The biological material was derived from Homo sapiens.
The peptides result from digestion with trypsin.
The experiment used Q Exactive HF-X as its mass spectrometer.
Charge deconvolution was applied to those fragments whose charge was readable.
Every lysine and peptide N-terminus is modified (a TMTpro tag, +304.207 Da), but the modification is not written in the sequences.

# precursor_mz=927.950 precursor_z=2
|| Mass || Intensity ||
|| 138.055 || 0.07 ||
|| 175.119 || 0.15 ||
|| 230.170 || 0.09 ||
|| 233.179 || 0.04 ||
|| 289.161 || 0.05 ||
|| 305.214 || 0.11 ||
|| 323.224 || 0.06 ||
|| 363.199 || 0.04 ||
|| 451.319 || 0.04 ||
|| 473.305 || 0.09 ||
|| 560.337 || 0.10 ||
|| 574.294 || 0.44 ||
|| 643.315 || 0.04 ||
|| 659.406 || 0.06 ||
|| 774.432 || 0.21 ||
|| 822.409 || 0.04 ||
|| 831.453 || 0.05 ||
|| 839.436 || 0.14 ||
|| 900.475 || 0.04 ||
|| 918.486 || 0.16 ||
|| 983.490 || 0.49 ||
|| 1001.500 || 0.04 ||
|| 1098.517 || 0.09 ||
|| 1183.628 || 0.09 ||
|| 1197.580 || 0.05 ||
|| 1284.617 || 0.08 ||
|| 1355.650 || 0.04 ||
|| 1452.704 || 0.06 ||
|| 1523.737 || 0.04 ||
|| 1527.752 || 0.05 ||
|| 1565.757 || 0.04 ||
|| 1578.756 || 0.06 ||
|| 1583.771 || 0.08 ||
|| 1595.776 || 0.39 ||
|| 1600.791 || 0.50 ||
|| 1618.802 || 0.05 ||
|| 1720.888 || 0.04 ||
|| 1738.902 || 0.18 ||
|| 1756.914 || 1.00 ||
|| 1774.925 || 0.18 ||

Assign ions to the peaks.
175.119	y1 +R
289.161	y2 +N
574.294	y5 +PST
473.305	b2 +PA
560.337	b3 +S
659.406	b4 +V
774.432	b5 +D
831.453	b6 +G
918.486	b7 +S
643.315	y6-98
839.436	y8-98
983.490	y10-98
1098.517	y11-98
1197.580	y12-98
1284.617	y13-98
1355.650	y14-98
900.475	b7-18
1183.628	b10-98
305.214	intact tag

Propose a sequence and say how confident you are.
  PASVDGSPVS(+79.97)PSTNR (high, 99%)

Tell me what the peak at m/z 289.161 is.
mz=289.161; ion=y2; description=the last 2 residues (NR), charge 1+